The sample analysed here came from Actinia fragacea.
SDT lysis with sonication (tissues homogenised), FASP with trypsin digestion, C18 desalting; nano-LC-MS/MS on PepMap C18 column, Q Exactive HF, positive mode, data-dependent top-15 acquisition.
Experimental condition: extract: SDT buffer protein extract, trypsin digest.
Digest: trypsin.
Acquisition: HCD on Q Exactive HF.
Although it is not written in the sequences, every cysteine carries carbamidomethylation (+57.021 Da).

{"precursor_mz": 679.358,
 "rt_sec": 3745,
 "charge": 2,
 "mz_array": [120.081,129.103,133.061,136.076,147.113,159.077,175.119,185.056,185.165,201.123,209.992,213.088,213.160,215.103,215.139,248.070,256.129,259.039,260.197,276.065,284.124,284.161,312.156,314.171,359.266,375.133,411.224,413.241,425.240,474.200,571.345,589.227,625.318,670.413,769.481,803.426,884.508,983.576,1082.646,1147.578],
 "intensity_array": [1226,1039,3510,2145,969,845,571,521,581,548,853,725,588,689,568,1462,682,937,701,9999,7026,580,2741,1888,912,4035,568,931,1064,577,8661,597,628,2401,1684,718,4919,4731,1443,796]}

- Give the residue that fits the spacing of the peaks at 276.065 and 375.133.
  For a gap of 99.068, the match is valine (V), with residue mass 99.068.

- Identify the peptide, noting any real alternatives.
  DCVVDVVPDVIK
Assignment confidence: 0.99

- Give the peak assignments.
  129.103 = y1-H2O+, 147.113 = y1+, 185.165 = int. VI-CO, 213.088 = int. PD, 213.160 = int. VI, 215.103 = int. VD, 248.070 = a2+, 260.197 = y2+, 276.065 = b2+, 312.156 = int. VPD, 314.171 = int. VVD, 359.266 = y3+, 375.133 = b3+, 411.224 = int. DVVP, 413.241 = int. VVDV, 425.240 = int. PDVI, 474.200 = b4+, 571.345 = y5+, 589.227 = b5+, 670.413 = y6+, 769.481 = y7+, 884.508 = y8+, 983.576 = y9+, 1082.646 = y10+